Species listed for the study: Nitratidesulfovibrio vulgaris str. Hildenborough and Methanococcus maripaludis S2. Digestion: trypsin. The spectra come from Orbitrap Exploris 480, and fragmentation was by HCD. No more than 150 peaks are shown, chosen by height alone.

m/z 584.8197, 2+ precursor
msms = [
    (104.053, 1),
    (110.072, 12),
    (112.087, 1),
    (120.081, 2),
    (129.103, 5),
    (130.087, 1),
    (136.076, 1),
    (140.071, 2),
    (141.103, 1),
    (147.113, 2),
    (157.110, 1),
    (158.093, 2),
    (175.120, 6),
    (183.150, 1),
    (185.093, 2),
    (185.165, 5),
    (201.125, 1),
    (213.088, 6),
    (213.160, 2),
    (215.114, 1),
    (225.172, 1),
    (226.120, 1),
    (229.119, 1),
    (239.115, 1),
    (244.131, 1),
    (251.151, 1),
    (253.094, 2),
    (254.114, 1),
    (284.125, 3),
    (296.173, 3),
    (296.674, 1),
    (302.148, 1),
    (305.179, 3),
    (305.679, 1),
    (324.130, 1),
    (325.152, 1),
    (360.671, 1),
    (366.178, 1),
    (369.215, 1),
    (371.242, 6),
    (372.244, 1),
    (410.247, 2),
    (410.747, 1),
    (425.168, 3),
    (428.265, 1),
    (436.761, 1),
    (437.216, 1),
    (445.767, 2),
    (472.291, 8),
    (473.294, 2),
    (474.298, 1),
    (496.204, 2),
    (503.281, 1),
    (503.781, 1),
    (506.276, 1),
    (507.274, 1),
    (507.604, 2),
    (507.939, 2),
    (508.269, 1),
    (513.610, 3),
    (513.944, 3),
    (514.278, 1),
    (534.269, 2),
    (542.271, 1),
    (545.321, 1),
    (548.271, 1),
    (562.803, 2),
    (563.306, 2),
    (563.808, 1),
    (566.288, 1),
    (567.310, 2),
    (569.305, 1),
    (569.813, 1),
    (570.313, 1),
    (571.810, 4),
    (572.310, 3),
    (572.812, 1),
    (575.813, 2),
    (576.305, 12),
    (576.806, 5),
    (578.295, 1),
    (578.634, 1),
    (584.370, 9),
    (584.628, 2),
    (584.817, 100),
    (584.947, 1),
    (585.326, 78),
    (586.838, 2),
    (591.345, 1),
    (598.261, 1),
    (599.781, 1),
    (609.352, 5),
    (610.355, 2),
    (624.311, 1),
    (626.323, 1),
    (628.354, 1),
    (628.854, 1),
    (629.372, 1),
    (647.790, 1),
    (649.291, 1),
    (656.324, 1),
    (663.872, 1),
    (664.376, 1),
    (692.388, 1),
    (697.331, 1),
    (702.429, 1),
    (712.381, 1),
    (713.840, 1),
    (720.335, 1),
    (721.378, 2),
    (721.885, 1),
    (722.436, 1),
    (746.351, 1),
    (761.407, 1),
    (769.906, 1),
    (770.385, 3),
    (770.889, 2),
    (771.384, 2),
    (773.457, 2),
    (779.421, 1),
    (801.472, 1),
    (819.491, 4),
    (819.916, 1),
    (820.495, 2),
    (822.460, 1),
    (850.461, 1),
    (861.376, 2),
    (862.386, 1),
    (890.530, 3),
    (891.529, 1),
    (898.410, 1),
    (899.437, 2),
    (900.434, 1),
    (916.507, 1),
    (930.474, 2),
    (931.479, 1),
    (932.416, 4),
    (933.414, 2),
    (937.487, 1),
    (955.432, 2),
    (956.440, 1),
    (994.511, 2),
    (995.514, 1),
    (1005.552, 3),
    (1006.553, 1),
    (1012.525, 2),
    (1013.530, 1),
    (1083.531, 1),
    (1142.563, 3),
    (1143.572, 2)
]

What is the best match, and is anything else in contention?
RLQFFSASGR (firm)

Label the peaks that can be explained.
112.087 (imm. R-17), 120.081 (imm. F), 157.110 (y1-18), 158.093 (y1-17), 175.120 (y1), 215.114 (y2-17), 302.148 (y3-17), 545.321 (b4), 575.813 (precursor-18^2), 576.305 (precursor-17^2), 576.806 (precursor-17^2 13C), 584.817 (precursor^2), 624.311 (y6), 692.388 (b5), 761.407 (b6-18), 779.421 (b6), 822.460 (a7), 850.461 (b7), 899.437 (y8), 900.434 (y8 13C), 937.487 (b8), 994.511 (b9), 995.514 (b9 13C), 1012.525 (y9), 1013.530 (y9 13C)

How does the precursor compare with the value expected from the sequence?
Error in ppm: +8.5 (calculated m/z 584.8147).

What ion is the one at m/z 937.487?
m/z 937.487: b8, the first 8 residues (RLQFFSAS), charge 1+.

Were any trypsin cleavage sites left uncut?
1 missed, following R1.